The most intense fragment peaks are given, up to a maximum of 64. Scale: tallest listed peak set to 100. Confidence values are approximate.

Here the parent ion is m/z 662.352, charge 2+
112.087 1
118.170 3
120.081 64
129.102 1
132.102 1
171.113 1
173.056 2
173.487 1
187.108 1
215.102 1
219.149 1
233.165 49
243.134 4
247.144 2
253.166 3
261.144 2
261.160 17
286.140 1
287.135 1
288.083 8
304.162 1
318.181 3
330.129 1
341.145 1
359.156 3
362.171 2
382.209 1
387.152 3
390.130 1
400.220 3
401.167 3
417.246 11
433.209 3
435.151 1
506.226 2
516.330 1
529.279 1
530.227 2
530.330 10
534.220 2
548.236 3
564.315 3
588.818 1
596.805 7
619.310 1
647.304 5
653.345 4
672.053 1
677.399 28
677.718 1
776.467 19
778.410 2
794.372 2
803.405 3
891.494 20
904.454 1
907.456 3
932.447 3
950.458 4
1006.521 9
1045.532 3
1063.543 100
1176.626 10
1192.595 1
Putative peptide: FLGDDVFLREL
Chance of being right: 99%
PTMs: none
Elemental formula: C62H94N14O18
Theoretical neutral mass: 1322.6871 Da
Explained intensity: 68%
Backbone bonds with an ion: 10 of 10
Protein's organism: Homo sapiens
Residues whose order the peaks leave open: none
Fragment annotation:
m/z 132.102: y1 +L
m/z 261.144: y2 +E
m/z 417.246: y3 +R
m/z 530.330: y4 +L
m/z 677.399: y5 +F
m/z 776.467: y6 +V
m/z 891.494: y7 +D
m/z 1006.521: y8 +D
m/z 1176.626: y10 +LG
m/z 588.818: y10++
m/z 261.160: b2 +FL
m/z 318.181: b3 +G
m/z 433.209: b4 +D
m/z 548.236: b5 +D
m/z 647.304: b6 +V
m/z 794.372: b7 +F
m/z 907.456: b8 +L
m/z 1192.595: b10 +RE
m/z 596.805: b10++
m/z 243.134: y2-H2O
m/z 400.220: y3-NH3
m/z 530.227: b5-H2O
m/z 233.165: a2
m/z 619.310: a6
m/z 653.345: prec-H2O++
m/z 171.113: int(LG)
m/z 173.056: int(GD)
m/z 187.108: int(DV-CO)
m/z 215.102: int(DV)
m/z 219.149: int(VF-CO)
m/z 247.144: int(VF)
m/z 286.140: int(LGD)
m/z 288.083: int(GDD)
m/z 330.129: int(DDV)
m/z 362.171: int(DVF)
m/z 387.152: int(GDDV)
m/z 401.167: int(LGDD)
m/z 516.330: int(VFLR)
m/z 112.087: imm R-NH3
m/z 120.081: imm F

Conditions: organism=Homo sapiens. The sample: run type: fraction series; strain: SK-N-MC expressing HLA-A*02:01; material: cells; health: Ewing sarcoma; treatment: interferon gamma; dose: 100 IU/mL; time: 24 h; extract: HLA class I peptides (bb7.2 immunoprecipitation); fraction: 1. Protease: none. Acquired on Orbitrap Fusion with HCD.